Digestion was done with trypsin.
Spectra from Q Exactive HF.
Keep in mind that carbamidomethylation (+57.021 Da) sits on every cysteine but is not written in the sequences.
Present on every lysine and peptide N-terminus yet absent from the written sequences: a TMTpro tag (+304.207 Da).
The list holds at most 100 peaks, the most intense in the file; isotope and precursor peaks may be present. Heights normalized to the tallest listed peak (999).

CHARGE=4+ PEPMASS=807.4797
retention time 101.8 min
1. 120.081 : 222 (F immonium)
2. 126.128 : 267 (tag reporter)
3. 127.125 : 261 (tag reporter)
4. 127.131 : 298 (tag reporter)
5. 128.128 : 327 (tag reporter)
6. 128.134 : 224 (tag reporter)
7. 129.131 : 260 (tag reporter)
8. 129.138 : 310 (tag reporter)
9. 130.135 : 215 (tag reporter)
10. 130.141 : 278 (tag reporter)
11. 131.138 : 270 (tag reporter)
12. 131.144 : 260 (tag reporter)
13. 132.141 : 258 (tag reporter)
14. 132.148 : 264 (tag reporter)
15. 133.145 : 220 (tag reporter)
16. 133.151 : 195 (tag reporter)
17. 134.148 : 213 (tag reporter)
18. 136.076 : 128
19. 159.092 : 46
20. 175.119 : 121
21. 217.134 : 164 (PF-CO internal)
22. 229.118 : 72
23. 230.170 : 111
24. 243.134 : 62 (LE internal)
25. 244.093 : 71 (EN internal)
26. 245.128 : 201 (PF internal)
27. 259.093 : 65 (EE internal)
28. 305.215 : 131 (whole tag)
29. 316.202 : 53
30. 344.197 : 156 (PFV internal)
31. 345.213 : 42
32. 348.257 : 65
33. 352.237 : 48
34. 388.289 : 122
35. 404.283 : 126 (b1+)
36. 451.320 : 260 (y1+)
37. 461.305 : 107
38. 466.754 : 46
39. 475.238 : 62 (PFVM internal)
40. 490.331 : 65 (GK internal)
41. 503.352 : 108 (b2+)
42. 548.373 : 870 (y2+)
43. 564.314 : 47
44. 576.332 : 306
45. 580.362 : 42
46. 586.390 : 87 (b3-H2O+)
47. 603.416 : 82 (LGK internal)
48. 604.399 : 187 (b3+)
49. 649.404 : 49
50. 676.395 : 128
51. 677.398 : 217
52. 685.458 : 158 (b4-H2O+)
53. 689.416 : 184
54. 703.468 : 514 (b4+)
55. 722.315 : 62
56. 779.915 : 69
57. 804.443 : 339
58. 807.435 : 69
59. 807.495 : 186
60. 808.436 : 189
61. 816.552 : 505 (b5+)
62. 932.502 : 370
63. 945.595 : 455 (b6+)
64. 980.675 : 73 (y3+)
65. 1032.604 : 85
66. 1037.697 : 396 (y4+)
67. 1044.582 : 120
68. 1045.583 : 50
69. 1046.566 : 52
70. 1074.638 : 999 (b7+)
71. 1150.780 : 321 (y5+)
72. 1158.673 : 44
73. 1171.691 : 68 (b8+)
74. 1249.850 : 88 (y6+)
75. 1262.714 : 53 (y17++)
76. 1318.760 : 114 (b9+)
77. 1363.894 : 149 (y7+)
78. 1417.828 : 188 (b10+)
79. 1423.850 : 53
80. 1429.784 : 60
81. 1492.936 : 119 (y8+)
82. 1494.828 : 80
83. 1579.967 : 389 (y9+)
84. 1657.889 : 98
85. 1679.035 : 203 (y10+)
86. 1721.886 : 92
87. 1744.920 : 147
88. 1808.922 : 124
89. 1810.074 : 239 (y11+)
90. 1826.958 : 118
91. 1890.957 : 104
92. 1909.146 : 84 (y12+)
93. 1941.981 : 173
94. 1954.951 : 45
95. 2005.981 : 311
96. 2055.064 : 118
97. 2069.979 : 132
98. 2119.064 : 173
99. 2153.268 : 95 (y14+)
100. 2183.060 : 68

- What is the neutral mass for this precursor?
  (m/z − 1.00728) × 4 = 3225.890 Da.

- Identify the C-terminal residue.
  Lysine, i.e. K.

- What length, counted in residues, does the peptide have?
  21 amino acid residues.

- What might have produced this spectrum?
  VVTVLEEPFVMVSENVLGKPK [secure]

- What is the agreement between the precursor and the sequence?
  m/z (calc) = 807.4790; error = +0.9 ppm.

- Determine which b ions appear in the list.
  b1, b2, b3, b4, b5, b6, b7, b8, b9 and b10.

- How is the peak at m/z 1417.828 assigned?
  The peak at m/z 1417.828 belongs to b10+, i.e. the first 10 residues (VVTVLEEPFV), charge 1+.